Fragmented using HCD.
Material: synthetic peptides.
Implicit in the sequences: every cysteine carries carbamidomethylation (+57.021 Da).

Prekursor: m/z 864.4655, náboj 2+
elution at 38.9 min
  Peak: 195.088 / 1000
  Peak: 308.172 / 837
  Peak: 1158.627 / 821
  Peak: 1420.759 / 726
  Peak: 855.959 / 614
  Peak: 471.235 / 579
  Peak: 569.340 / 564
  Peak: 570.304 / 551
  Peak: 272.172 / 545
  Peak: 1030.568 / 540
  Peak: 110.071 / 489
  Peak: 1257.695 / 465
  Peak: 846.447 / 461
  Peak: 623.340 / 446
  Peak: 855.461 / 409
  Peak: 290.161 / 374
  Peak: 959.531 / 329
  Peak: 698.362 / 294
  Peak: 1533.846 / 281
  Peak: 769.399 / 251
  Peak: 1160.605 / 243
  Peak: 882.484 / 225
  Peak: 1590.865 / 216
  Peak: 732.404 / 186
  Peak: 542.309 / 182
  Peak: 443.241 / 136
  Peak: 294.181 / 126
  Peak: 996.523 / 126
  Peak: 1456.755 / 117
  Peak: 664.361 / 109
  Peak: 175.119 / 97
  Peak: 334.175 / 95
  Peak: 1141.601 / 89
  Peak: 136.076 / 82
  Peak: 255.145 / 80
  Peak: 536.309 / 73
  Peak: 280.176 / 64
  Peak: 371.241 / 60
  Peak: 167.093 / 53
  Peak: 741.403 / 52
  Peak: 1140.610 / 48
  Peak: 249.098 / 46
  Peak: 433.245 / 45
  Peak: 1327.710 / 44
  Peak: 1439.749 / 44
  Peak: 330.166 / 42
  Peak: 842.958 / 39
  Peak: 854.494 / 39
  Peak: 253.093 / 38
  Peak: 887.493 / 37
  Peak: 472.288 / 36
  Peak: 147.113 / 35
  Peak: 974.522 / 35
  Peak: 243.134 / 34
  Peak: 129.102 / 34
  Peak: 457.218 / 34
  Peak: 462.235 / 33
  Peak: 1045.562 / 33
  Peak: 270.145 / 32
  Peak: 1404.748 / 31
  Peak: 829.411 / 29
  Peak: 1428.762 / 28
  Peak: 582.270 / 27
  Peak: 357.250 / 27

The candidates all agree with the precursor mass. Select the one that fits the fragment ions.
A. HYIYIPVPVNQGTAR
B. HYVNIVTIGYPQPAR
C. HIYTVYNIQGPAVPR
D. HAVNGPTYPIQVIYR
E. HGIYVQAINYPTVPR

E, peptide HGIYVQAINYPTVPR. b and y ions that find a matching peak: 2 for A, 3 for B, 5 for C, 4 for D and 23 for E.

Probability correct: 99%
Annotation:
* 110.071 = imm H
* 136.076 = imm Y
* 167.093 = a2
* 175.119 = y1
* 195.088 = b2
* 255.145 = y2-NH3
* 272.172 = y2
* 280.176 = a3
* 290.161 = b3-H2O
* 308.172 = b3
* 334.175 = GIY internal
* 371.241 = y3
* 433.245 = GIYV internal
* 443.241 = a4
* 462.235 = YVQA internal
* 471.235 = b4
* 472.288 = y4
* 542.309 = a5
* 569.340 = y5
* 570.304 = b5
* 698.362 = b6
* 732.404 = y6
* 741.403 = a7
* 769.399 = b7
* 846.447 = y7
* 854.494 = a8
* 855.461 = p-H2O^2
* 855.959 = p-NH3^2
* 882.484 = b8
* 959.531 = y8
* 996.523 = b9
* 1030.568 = y9
* 1140.610 = y10-H2O
* 1158.627 = y10
* 1257.695 = y11
* 1420.759 = y12
* 1428.762 = a13
* 1456.755 = b13
* 1533.846 = y13
* 1590.865 = y14